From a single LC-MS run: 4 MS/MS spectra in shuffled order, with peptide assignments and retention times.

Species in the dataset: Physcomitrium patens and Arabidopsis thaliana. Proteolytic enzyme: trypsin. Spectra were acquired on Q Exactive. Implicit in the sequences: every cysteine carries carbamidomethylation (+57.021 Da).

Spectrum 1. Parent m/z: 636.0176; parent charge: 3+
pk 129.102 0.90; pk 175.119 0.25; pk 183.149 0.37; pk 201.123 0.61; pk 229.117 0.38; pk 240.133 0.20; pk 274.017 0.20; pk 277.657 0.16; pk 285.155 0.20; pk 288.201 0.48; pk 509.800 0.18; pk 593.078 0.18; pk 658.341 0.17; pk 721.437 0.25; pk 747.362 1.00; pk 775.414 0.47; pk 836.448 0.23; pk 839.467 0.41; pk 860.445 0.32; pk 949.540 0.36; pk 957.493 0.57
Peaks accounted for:
175.12,y1
288.20,y2
747.36,y6
860.45,y7
957.49,y8
775.41,y13^2
839.47,y14^2
229.12,b2
836.45,b7
949.54,b8
201.12,a2
Sequence: VEKPRPEIPISENEIR - 99%
Elution time: 56.2 minutes

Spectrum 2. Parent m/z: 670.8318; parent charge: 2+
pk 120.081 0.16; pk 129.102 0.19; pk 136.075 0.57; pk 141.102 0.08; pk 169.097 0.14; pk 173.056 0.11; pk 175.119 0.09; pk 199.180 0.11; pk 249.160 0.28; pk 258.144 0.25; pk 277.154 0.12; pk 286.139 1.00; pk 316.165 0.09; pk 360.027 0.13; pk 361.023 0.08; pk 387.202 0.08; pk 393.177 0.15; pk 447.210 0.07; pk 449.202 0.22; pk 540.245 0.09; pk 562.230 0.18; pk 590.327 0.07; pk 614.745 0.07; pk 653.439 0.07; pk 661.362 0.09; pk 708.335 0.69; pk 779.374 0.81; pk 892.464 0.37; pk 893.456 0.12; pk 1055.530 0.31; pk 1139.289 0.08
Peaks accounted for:
393.18,y3
540.25,y4
708.34,y6
779.37,y7
892.46,y8
1055.53,y9
173.06,b2
286.14,b3
449.20,b4
129.10,y1-18
258.14,a3
141.10,AP-28 internal
169.10,AP internal
249.16,LY-28 internal
277.15,LY internal
316.17,PAF internal
387.20,APAF internal
562.23,PAFMD internal
120.08,imm(F)
136.08,imm(Y)
Sequence: DGLYIAPAFMDK - 99%
Elution time: 87.8 minutes

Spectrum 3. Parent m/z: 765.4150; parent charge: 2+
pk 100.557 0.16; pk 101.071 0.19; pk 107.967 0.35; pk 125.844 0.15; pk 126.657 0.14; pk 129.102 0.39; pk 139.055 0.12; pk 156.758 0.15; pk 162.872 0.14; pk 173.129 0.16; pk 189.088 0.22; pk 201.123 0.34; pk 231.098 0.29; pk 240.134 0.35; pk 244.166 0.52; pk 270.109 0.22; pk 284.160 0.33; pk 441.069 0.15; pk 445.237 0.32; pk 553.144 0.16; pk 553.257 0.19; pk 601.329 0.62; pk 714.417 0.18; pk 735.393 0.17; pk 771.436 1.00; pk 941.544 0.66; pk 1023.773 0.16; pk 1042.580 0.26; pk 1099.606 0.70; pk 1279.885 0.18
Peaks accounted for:
244.17,y2
445.24,y4
601.33,y6
714.42,y7
771.44,y8
941.54,y10
1042.58,y11
1099.61,y12
201.12,b2
129.10,y1-18
284.16,b3-18
173.13,a2
189.09,ST internal
231.10,TE internal
Sequence: LSTEGTGLGLGVSNPK - 99%
Elution time: 63.1 minutes

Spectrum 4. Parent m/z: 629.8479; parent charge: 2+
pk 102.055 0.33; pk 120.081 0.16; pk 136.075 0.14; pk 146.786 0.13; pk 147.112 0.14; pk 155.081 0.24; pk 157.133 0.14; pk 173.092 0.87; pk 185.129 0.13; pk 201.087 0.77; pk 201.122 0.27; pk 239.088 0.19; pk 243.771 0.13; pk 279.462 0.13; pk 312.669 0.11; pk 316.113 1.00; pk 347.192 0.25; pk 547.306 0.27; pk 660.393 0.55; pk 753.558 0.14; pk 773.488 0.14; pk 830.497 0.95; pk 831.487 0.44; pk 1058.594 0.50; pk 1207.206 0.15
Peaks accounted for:
147.11,y1
347.19,y3
547.31,y5
660.39,y6
773.49,y7
830.50,y8
1058.59,y10
201.09,b2
316.11,b3
173.09,a2
157.13,LA-28 internal
185.13,LA internal
201.12,LS internal
102.06,imm(E)
Sequence: AEDLGLLSLAEK - 99%
Elution time: 83.0 minutes